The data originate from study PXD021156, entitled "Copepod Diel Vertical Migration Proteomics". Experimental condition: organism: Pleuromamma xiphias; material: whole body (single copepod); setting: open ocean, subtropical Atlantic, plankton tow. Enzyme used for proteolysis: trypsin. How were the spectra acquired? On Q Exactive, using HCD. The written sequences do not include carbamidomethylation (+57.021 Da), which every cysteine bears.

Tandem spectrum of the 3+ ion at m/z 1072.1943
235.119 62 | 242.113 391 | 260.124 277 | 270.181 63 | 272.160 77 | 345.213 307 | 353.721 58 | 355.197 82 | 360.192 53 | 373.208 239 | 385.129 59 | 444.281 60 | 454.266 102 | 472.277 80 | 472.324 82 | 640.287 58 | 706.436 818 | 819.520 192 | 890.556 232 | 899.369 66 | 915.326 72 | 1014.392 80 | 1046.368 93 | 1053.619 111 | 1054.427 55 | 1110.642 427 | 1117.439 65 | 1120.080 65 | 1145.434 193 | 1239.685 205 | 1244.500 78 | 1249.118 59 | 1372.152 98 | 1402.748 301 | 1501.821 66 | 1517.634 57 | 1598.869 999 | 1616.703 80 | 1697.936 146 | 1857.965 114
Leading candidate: TTGLVCDSGDGVSHMVPVYEGYALPHAILR
Probability: 90%
Modified residues: only the fixed ones
Formula: C141H220N38O44S2
Theoretical neutral mass: 3213.5587 Da
Precursor error: +0.7 ppm
Explained intensity: 83%
Cleavages seen: 14 of 29
Precursor neutral mass: 3213.561 Da
Order not fixed by the main ion series: T1-G3, C6-M15, P25-H26, A27-R30
Assignments:
235.119 62 "int PH" | 242.113 391 "b3-H2O" | 260.124 277 "b3" | 270.181 63 "int GLV" | 272.160 77 "int TGL" | 345.213 307 "a4" | 353.721 58 "y6^2" | 355.197 82 "b4-H2O" | 360.192 53 "int PVY" | 373.208 239 "b4" | 385.129 59 "unassigned" | 444.281 60 "a5" | 454.266 102 "b5-H2O" | 472.277 80 "b5" | 472.324 82 "y4" | 640.287 58 "unassigned" | 706.436 818 "y6" | 819.520 192 "y7" | 890.556 232 "y8" | 899.369 66 "unassigned" | 915.326 72 "unassigned" | 1014.392 80 "unassigned" | 1046.368 93 "unassigned" | 1053.619 111 "y9" | 1054.427 55 "unassigned" | 1110.642 427 "y10" | 1117.439 65 "unassigned" | 1120.080 65 "unassigned" | 1145.434 193 "unassigned" | 1239.685 205 "y11" | 1244.500 78 "unassigned" | 1249.118 59 "unassigned" | 1372.152 98 "unassigned" | 1402.748 301 "y12" | 1501.821 66 "y13" | 1517.634 57 "b15" | 1598.869 999 "y14" | 1616.703 80 "b16" | 1697.936 146 "y15" | 1857.965 114 "unassigned"